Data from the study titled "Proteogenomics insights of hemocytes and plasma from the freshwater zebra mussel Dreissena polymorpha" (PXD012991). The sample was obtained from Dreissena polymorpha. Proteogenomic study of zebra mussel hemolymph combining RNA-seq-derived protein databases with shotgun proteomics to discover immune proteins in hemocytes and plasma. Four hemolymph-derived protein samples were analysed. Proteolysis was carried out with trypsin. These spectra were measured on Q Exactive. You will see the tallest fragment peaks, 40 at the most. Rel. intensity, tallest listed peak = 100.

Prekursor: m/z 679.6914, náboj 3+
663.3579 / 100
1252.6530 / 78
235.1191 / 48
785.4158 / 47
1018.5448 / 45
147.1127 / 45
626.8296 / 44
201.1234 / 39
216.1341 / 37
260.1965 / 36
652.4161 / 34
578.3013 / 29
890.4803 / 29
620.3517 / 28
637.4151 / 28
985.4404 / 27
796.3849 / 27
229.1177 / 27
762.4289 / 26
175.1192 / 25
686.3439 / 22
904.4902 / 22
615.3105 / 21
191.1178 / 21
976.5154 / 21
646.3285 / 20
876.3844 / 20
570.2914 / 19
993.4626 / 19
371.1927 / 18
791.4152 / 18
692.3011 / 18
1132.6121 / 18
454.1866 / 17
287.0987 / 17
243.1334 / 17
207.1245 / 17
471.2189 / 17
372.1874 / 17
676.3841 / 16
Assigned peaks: 147.1127 y1+ +K | 260.1965 y2+ +L | 676.3841 y6+ | 791.4152 y7+ +D | 904.4902 y8+ +L | 1018.5448 y9+ +N | 578.3013 y10++ +H | 1252.6530 y11+ +P | 626.8296 y11++ | 216.1341 b2+ +SK | 615.3105 b6+ | 686.3439 b7+ +A | 785.4158 b8+ +V | 287.0987 int(GDN) | 692.3011 int(PHNLDD)
Call: SKGDNIAVPHNLDDTTVLK
Confidence in the match: almost certain
PTMs: none | Precursor error: -0.7 ppm | Share of listed intensity explained: 42% | Cleavages seen: 11 of 18 | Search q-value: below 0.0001 | Protein: PDZ domain-containing protein (DPMN_000732, A0A9D4MK47) | Position in protein: 119-137 | Protein's organism: Dreissena polymorpha | Residues the ladder does not order: S1-K2, G3-I6, D14-V17